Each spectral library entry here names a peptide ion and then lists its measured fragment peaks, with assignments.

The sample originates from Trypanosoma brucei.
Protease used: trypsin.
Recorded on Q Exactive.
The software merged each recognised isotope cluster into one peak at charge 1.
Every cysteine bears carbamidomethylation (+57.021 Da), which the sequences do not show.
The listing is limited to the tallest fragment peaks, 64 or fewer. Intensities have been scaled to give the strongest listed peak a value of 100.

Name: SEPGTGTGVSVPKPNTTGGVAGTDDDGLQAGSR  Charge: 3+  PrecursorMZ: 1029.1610
129.102	6	?
155.081	6	internal-PG
189.087	13	a2
217.082	8	b2
226.156	12	internal-PK
256.129	11	internal-PGT
313.150	6	internal-PNT
319.172	5	y3
390.211	7	y4
396.188	8	?
414.200	6	internal-PNTT
453.209	5	?
518.268	6	y5
542.296	7	?
552.276	12	?
570.288	15	?
621.302	3	?
639.315	10	b14-NH3^2+
657.321	6	?
688.375	26	y7
720.376	5	?
738.379	17	?
756.389	15	?
803.402	9	y8
852.458	15	?
918.430	13	y9
923.493	8	?
944.931	11	y20^2+
957.143	29	?
981.532	4	?
1033.464	11	y10
1107.034	5	y23^2+
1134.508	8	y11
1191.526	38	y12
1229.601	6	?
1262.563	36	y13
1264.552	4	?
1308.636	5	?
1358.143	3	y29^2+
1387.179	4	?
1434.719	4	?
1435.174	3	y31^2+
1436.701	5	?
1475.678	9	y16
1579.834	6	?
1607.825	8	?
1678.866	6	?
1718.874	7	?
1871.872	5	y20-NH3
1888.849	4	y20
1889.830	4	?
1890.862	6	?
2096.993	6	y22-NH3
2114.012	66	y22
2300.114	33	y24
2399.156	9	y25
2456.220	17	y26
2557.216	9	y27
2614.297	14	y28
2833.332	20	?
2851.393	46	y31-H2O
2853.361	9	?
2869.387	100	y31
2869.424	12	?
Reliability: 0.99

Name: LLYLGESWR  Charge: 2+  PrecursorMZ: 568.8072
101.071	3	?
102.056	5	Imm-E
104.053	3	?
110.072	8	?
112.087	2	Imm-R-NH3
115.087	2	?
120.081	24	?
129.066	2	?
129.103	14	?
130.065	3	?
130.087	5	?
136.076	58	Imm-Y
141.102	3	?
143.118	4	internal-LG-CO
147.113	8	?
157.134	2	?
158.093	3	y1-NH3
159.077	2	?
159.092	6	Imm-W
169.097	2	?
171.113	4	internal-LG
173.129	7	?
175.119	18	y1
183.149	2	?
187.145	2	?
197.129	3	?
199.181	65	a2
201.124	8	?
215.140	3	?
217.135	2	?
219.150	3	?
227.176	40	b2
229.119	2	?
233.165	2	?
237.124	2	?
249.160	22	internal-LY-CO
274.119	2	internal-SW
277.155	9	internal-LY
288.203	4	?
344.171	2	y2-NH3
345.218	5	?
390.240	12	b3
431.207	4	y3-NH3
448.231	15	y3
484.240	2	?
524.256	2	?
561.304	2	?
577.273	6	y4
585.287	2	?
613.369	4	?
634.295	86	y5
747.379	53	y6
804.417	4	?
820.476	4	?
821.462	3	?
875.454	6	?
888.511	2	?
892.437	3	y7-H2O
910.443	100	y7
967.537	3	?
1023.528	12	y8
1103.562	3	?
1103.571	5	?
1234.672	4	?
Reliability: 0.99

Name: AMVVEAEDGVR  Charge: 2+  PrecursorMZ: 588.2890
102.056	6	Imm-E
110.072	4	?
115.087	8	?
120.081	5	?
127.087	12	?
129.102	5	?
136.076	4	?
143.082	34	?
147.113	2	?
153.066	2	?
158.092	3	y1-NH3
171.077	25	?
171.113	6	?
171.149	7	?
173.129	4	?
175.090	16	a2
175.107	6	?
175.119	19	y1
199.145	4	?
203.085	25	b2
227.085	9	?
243.135	3	?
257.135	2	?
262.151	55	?
288.122	3	?
288.192	20	?
300.121	3	?
300.155	23	internal-VEA
302.153	11	b3
310.159	100	?
331.209	13	y3
373.184	6	?
385.245	4	?
391.194	61	?
399.225	4	internal-VVEA
413.239	6	?
438.223	3	?
446.234	4	y4
466.210	10	?
474.256	2	?
484.224	11	?
504.278	76	?
567.260	2	?
575.280	5	y5
579.291	5	parent-H2O^2+
597.310	3	?
636.283	7	?
646.317	16	y6
654.293	26	?
723.391	3	?
757.349	4	y7-H2O
767.374	4	?
775.357	25	y7
839.894	4	?
858.451	67	?
874.426	29	y8
969.479	26	?
973.496	13	y9
987.494	42	?
1070.531	3	?
1121.539	3	?
1126.597	3	?
1139.549	5	?
1175.575	5	parent
Reliability: 0.99